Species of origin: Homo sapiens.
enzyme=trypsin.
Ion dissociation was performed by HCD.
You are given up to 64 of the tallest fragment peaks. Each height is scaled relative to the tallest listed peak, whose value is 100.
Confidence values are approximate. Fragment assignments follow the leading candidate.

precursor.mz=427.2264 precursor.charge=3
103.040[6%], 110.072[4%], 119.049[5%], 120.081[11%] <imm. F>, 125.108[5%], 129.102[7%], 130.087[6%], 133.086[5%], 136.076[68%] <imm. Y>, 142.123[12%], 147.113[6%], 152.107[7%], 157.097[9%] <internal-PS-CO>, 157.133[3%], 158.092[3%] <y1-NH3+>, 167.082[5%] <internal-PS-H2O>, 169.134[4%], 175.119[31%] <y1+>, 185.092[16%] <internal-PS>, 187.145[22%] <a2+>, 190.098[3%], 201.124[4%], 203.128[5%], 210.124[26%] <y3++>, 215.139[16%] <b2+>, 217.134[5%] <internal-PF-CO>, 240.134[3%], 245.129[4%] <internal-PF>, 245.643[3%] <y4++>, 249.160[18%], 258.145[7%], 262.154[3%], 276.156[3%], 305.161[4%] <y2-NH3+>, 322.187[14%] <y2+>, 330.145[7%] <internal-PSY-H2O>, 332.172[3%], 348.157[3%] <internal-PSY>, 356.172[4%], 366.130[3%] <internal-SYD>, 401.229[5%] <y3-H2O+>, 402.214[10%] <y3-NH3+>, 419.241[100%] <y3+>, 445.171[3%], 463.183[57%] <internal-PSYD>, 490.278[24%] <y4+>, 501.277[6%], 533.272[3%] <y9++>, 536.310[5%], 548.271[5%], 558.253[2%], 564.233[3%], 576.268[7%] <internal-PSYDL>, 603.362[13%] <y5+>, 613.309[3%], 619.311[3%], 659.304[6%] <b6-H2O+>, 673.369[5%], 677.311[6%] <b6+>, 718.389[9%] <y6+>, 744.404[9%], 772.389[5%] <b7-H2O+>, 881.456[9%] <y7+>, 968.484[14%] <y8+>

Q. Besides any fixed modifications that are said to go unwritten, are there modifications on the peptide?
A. No reportable modification.

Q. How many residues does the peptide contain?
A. It has 11 residues.

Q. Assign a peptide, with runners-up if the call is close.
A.
1. LTPSYDLAPFR, probability 0.99

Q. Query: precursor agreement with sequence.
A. Taking 427.2276 as the calculated m/z, the error equals -2.7 ppm.

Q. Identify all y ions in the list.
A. y1, y2, y3, y4, y5, y6, y7, y8 and y9.